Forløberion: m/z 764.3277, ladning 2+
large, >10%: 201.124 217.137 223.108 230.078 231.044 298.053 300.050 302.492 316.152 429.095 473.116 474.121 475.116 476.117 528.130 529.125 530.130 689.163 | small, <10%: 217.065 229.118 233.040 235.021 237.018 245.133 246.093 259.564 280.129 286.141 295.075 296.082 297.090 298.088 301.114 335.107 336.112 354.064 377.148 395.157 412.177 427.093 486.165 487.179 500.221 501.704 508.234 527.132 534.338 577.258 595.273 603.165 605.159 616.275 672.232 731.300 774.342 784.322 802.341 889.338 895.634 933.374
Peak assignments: 223.11 (y2 +GF), 280.13 (y3 +G), 395.16 (y4 +D), 508.23 (y5 +L), 595.27 (y6 +S), 245.13 (b2 +IM), 616.28 (b6), 731.30 (b7 +D), 802.34 (b8 +A), 933.37 (b9 +M), 377.15 (y4-H2O), 577.26 (y6-H2O), 784.32 (b8-H2O), 217.14 (a2), 774.34 (a8)
Ranked matches:
1. IMNGEADAMSLDGGF, probability 0.99
Modified residues: none
Chemical formula: C63H98N16O24S2
Calculated mass: 1526.6381 Da
Measured neutral mass: 1526.641 Da
Termini: one end was not made by the enzyme
Residues whose order the peaks leave open: I1-M2, N3-A6, G14-F15

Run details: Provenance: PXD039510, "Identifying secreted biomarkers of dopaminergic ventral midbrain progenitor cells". Species of origin: Homo sapiens. Sample details: method: label-free LC-MS/MS, Q Exactive HF-X. Protease: trypsin. Fragmentation | HCD.